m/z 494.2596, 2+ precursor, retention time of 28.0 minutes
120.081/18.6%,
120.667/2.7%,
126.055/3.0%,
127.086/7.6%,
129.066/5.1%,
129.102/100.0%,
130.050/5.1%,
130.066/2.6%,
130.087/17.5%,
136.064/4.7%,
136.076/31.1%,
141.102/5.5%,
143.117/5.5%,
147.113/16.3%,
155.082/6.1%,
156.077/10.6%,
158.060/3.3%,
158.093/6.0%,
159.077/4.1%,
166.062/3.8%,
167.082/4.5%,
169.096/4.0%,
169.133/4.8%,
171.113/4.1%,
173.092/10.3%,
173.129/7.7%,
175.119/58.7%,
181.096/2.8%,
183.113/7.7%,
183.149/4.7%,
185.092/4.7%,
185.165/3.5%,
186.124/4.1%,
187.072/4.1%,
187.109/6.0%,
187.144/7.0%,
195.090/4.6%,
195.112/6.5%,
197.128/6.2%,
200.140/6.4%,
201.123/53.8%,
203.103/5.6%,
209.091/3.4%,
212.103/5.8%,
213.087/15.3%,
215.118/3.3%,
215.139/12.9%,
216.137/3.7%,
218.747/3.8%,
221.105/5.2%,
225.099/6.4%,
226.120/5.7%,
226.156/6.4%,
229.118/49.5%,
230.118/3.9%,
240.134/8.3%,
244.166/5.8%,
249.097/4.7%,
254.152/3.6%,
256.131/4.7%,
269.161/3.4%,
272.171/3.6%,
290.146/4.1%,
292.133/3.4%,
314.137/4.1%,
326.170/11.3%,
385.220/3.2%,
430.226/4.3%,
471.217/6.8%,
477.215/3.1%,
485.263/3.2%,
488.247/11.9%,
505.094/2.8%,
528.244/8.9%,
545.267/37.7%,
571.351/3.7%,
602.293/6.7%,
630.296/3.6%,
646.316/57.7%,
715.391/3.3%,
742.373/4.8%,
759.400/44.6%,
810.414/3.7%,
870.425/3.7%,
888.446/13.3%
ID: VEITGPTDR
Certainty: confident
Modifications: none
Calculated monoisotopic mass: 986.5033 Da
Explained intensity: 47%
Order not fixed by the main ion series: P6-T7
Assigned peaks: 175.119 -> y1 | 290.146 -> y2 | 488.247 -> y4 | 545.267 -> y5 | 646.316 -> y6 | 759.400 -> y7 | 888.446 -> y8 | 229.118 -> b2 | 158.093 -> y1-17 | 471.217 -> y4-17 | 528.244 -> y5-17 | 742.373 -> y7-17 | 870.425 -> y8-18 | 201.123 -> a2 | 127.086 -> GP-28 internal | 155.082 -> GP internal | 159.077 -> TG internal | 187.144 -> IT-28 internal | 197.128 -> IT-18 internal | 215.139 -> IT internal | 256.131 -> TGP internal | 314.137 -> PTD internal

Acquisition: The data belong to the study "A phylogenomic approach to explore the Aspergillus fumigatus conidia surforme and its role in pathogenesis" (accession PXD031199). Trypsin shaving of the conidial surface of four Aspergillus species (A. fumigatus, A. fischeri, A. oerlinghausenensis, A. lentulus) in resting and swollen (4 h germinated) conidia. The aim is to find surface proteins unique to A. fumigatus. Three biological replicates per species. Sample details: material: conidial surface peptides (trypsin shaving); medium: potato dextrose agar. The digest was prepared with trypsin. The instrument was Q Exactive HF.